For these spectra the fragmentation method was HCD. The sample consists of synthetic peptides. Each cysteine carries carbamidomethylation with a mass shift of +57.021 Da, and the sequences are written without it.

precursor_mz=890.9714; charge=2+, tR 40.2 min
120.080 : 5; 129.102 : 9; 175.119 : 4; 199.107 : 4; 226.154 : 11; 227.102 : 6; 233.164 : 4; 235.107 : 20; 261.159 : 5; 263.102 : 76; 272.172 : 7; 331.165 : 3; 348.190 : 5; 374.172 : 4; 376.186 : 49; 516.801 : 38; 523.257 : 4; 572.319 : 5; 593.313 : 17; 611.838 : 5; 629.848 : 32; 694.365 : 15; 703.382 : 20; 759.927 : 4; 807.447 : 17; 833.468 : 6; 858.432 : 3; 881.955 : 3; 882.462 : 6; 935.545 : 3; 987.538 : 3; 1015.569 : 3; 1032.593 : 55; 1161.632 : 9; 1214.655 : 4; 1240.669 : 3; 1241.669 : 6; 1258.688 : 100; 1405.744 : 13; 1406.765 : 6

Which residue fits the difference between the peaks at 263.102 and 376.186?
Observed 113.084, residue mass 113.084, matched to leucine or isoleucine (L/I).

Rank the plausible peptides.
DFLFPEPKLTPSHPR (firm)

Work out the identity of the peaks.
120.08 immonium F, 175.12 y1, 199.11 internal TP, 226.15 internal PK, 227.10 internal PE, 233.16 internal FL-CO, 235.11 a2, 261.16 internal FL, 263.10 b2, 272.17 y2, 348.19 a3, 374.17 internal FPE, 376.19 b3, 516.80 y9++, 523.26 b4, 572.32 y10-H2O++, 593.31 y5, 629.85 y11++, 694.37 y6, 703.38 y12++, 759.93 y13++, 807.45 y7, 882.46 p-NH3++, 935.55 y8, 1015.57 y9-NH3, 1032.59 y9, 1161.63 y10, 1240.67 y11-H2O, 1241.67 y11-NH3, 1258.69 y11, 1405.74 y12